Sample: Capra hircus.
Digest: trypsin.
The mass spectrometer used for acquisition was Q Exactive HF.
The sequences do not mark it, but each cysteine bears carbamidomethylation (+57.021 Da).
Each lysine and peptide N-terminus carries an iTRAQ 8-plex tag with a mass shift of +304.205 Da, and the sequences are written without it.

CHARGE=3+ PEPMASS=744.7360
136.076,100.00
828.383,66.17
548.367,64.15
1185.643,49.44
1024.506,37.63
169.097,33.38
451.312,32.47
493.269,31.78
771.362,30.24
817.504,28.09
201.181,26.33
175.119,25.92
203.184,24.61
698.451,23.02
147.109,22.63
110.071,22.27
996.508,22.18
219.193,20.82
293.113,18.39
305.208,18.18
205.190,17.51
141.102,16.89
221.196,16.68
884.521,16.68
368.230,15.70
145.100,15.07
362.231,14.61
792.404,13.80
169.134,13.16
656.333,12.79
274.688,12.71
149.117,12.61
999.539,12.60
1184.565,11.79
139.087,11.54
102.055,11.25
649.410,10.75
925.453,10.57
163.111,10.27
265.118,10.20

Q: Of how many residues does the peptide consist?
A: It contains 15 residues.

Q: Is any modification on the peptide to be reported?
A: No, none.

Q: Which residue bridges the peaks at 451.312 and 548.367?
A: Spacing 97.055 -> proline (P), residue mass 97.053.

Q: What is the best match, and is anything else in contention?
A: GMYDGPVYEVPATPK
Estimated probability: 90%

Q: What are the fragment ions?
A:
451.312  y1 +K
548.367  y2 +P
274.688  y2^2+
649.410  y3 +T
817.504  y5 +PA
362.231  b1 +G
493.269  b2 +M
656.333  b3 +Y
771.362  b4 +D
828.383  b5 +G
1024.506  b7 +PV
996.508  a7
141.102  int PA-28
169.097  int PA
265.118  int YE-28
293.113  int YE
102.055  imm E
136.076  imm Y
305.208  cleaved tag

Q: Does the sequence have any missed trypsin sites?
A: None present.